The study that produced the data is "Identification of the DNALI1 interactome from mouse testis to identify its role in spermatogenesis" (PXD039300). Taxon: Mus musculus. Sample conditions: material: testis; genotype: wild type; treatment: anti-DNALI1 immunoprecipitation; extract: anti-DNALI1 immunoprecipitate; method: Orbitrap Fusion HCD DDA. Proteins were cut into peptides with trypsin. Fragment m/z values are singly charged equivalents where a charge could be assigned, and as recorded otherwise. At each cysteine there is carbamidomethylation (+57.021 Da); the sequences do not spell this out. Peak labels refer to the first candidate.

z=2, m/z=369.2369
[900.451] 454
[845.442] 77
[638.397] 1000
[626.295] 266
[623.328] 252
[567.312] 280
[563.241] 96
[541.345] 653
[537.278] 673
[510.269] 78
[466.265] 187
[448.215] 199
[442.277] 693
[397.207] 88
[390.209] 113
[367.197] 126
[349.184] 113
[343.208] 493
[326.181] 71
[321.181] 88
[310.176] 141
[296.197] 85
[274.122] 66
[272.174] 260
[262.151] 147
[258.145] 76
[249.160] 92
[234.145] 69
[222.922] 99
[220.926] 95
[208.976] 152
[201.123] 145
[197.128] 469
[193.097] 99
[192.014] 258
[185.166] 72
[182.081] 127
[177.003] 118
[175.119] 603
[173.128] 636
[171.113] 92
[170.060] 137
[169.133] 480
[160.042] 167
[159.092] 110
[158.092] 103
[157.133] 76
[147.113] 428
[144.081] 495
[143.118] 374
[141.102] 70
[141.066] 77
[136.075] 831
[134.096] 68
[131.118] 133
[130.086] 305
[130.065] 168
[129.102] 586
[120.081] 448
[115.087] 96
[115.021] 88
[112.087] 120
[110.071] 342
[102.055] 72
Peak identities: imm. R-NH3 at 112.087; y1-NH3 at 158.092; a2 at 169.133; y1 at 175.119; b2 at 197.128; y2 at 272.174; b3 at 296.197; y4 at 442.277; y5 at 541.345; y6 at 638.397
Peptide: VPVGLPR [95%]
Modifications: none; Molecular formula: C34H60N10O8; Monoisotopic mass: 736.4596 Da; Bond coverage: 5 of 6; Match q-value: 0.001; Taxon: Mus musculus; Order not shown by the fragments: G4-L5